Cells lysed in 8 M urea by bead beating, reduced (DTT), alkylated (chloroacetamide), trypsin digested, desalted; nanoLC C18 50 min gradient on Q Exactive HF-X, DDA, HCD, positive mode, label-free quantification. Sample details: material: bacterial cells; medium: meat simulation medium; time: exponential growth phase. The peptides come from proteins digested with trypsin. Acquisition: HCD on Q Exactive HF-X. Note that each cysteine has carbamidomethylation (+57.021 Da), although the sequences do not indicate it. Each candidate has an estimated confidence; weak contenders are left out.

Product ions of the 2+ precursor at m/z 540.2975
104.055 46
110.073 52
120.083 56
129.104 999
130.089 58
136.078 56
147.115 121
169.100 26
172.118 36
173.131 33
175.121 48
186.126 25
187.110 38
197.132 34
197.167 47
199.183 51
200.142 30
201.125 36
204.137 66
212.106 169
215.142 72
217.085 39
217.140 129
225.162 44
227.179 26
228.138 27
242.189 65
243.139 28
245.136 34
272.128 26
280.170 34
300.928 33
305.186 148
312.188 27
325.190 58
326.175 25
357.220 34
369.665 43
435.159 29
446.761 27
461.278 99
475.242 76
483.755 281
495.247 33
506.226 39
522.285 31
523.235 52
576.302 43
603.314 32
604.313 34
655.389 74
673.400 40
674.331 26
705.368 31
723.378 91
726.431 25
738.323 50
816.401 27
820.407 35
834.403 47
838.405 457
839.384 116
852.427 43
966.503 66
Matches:
1. IKDFDGVTGK | 0.99
Chemical formula: C48H78N12O16; Calculated monoisotopic mass: 1078.5659 Da; Intensity explained: 59%; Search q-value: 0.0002
Assigned peaks:
104.055 46 unassigned
110.073 52 unassigned
120.083 56 Imm-F
129.104 999 y(1)-H2O
130.089 58 y(1)-NH3
136.078 56 unassigned
147.115 121 y(1)
169.100 26 unassigned
172.118 36 unassigned
173.131 33 unassigned
175.121 48 unassigned
186.126 25 y(2)-H2O
187.110 38 y(2)-NH3
197.132 34 unassigned
197.167 47 unassigned
199.183 51 unassigned
200.142 30 unassigned
201.125 36 unassigned
204.137 66 y(2)
212.106 169 unassigned
215.142 72 unassigned
217.085 39 unassigned
217.140 129 unassigned
225.162 44 b(2)-NH3
227.179 26 unassigned
228.138 27 unassigned
242.189 65 b(2)
243.139 28 unassigned
245.136 34 unassigned
272.128 26 int DGV
280.170 34 unassigned
300.928 33 unassigned
305.186 148 y(3)
312.188 27 unassigned
325.190 58 unassigned
326.175 25 unassigned
357.220 34 b(3)
369.665 43 unassigned
435.159 29 int DFDG
446.761 27 unassigned
461.278 99 y(5)
475.242 76 y(9)-NH3(2+)
483.755 281 y(9)(2+)
495.247 33 unassigned
506.226 39 unassigned
522.285 31 unassigned
523.235 52 unassigned
576.302 43 y(6)
603.314 32 unassigned
604.313 34 unassigned
655.389 74 unassigned
673.400 40 unassigned
674.331 26 unassigned
705.368 31 y(7)-H2O
723.378 91 y(7)
726.431 25 unassigned
738.323 50 unassigned
816.401 27 unassigned
820.407 35 unassigned
834.403 47 unassigned
838.405 457 y(8)
839.384 116 unassigned
852.427 43 unassigned
966.503 66 y(9)